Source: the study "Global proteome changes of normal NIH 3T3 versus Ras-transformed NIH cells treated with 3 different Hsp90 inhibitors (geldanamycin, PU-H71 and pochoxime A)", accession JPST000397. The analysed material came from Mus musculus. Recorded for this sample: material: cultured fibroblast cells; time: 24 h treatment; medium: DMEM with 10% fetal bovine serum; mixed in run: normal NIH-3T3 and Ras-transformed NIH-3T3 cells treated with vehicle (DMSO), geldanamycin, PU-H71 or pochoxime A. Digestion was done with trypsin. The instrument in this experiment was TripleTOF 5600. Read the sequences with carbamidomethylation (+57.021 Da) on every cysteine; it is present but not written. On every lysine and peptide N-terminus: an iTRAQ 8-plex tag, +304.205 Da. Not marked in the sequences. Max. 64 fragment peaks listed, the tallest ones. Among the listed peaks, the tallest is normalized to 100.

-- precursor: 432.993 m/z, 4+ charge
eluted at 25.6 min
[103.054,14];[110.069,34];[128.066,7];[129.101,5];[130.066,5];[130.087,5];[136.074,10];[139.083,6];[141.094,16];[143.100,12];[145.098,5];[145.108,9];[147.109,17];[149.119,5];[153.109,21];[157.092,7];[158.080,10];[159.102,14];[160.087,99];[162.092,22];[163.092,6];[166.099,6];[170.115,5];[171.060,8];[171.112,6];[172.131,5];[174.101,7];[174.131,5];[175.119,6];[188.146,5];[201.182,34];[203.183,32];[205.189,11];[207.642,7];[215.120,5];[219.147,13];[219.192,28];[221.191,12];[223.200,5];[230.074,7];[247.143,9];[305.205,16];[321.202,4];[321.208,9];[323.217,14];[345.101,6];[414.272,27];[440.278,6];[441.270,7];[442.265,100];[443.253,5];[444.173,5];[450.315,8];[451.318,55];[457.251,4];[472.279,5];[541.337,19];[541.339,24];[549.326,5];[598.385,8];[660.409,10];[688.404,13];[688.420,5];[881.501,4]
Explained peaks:
451.318	y1 +K
598.385	y2 +F
442.265	b1 +H
541.339	b2 +V
688.404	b3 +F
414.272	a1
660.409	a3
230.074	internal GGD
345.101	internal GGDD
110.069	H immonium
Peptide: HVFVGGDDFK
Estimated probability: 98%
Theoretical neutral mass: 1727.9456 Da | Matched intensity: 32% | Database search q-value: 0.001 | Protein: Inositol-3-phosphate synthase 1 (Isyna1, Q9JHU9) | Location: 296-305 | Species: Mus musculus | Neutral mass: 1727.943 Da